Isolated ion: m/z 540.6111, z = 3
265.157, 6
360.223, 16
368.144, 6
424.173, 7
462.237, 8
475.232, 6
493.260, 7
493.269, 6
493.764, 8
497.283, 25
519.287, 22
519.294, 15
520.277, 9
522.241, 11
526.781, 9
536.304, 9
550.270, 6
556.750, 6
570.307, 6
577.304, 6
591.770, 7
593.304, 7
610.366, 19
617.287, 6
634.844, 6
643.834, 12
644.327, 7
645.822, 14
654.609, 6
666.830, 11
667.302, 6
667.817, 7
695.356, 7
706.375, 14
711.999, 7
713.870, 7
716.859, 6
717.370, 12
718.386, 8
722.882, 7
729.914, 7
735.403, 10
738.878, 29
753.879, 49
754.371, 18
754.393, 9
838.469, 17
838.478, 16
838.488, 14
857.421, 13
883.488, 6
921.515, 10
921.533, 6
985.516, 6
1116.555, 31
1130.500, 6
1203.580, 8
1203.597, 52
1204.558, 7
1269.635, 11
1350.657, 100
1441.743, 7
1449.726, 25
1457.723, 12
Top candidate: IGVFSMM[Oxidation]DLLHNVK (confidence 0.90)
Mods: oxidation on M7 | Elemental formula: C72H118N18O20S2 | Precursor mass error: -6.0 ppm | Cleavages seen: 10 of 13 | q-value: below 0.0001 | Neutral mass: 1618.811 Da
Annotated peaks:
360.22	y_3
497.28	y_4
610.37	y_5
838.48	y_7
985.52	y_8
493.26	y_8^2
1116.56	y_9
1203.58	y_10
1350.66	y_11
1449.73	y_12
753.88	y_13^2
921.52	y_8-CH4SO
550.27	y_9-NH3^2
666.83	y_11-H2O^2
716.86	y_12-NH3^2

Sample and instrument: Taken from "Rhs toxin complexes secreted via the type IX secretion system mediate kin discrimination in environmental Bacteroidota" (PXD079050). Derived from Chryseobacterium nematophagum. The sample: material: culture supernatant (secreted proteins); time: overnight culture; extract: TCA precipitation. The proteins were cleaved with trypsin. Instrument used: timsTOF HT.